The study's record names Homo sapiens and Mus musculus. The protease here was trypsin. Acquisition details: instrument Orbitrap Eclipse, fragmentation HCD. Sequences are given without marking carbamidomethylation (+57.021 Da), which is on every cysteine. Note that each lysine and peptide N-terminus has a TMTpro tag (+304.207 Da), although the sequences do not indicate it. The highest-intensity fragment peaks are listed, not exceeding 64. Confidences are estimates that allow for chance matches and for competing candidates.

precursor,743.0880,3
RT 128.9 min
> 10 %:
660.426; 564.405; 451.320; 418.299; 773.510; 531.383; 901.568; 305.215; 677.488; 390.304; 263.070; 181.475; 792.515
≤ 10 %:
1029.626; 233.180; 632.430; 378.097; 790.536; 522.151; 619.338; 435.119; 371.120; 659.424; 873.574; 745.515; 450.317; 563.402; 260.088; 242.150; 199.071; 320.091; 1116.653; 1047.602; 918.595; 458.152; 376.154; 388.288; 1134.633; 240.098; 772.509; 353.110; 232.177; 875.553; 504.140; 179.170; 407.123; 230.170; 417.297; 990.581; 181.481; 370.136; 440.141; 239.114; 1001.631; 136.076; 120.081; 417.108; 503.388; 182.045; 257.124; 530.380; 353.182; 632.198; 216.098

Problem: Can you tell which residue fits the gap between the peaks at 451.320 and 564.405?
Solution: The interval measures 113.085 and matches leucine or isoleucine (L/I), residue mass 113.084.

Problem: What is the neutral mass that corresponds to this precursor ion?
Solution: Take the m/z, subtract 1.00728, multiply what remains by 3, and you get 2226.242 Da.

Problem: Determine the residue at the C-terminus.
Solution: Lysine, symbol K.

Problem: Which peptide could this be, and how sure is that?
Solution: ILELQQSGDM[+15.9949]DILK
Est. probability: 99%
Alternatives: none

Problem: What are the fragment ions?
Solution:
y1	451.32
y2	564.41
y3	677.49
y4	792.52
b1	418.30
b2	531.38
b3	660.43
b4	773.51
b5	901.57
b6	1029.63
b7	1116.65
y5-CH4SO	875.55
y6-CH4SO	990.58
y7-CH4SO	1047.60
y8-CH4SO	1134.63
a1	390.30
a2	503.39
a3	632.43
a4	745.52
a5	873.57
a6	1001.63
internal QS	216.10
internal LQ	242.15
internal QQ	257.12
internal SGD	260.09
internal DM[+15.9949]	263.07
internal GDM[+15.9949]	320.09
internal M[+15.9949]DI	376.15
internal DM[+15.9949]D	378.10
internal SGDM[+15.9949]	407.12
internal GDM[+15.9949]D	435.12
tag ion	305.22

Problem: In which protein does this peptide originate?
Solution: Glutamate receptor ionotropic, delta-2 (Grid2, Q61625, Mus musculus), residues 788 to 801.

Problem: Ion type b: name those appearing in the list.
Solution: b1, b2, b3, b4, b5, b6 and b7.

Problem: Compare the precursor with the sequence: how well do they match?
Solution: Taking 743.0882 as the calculated m/z, the error equals -0.2 ppm.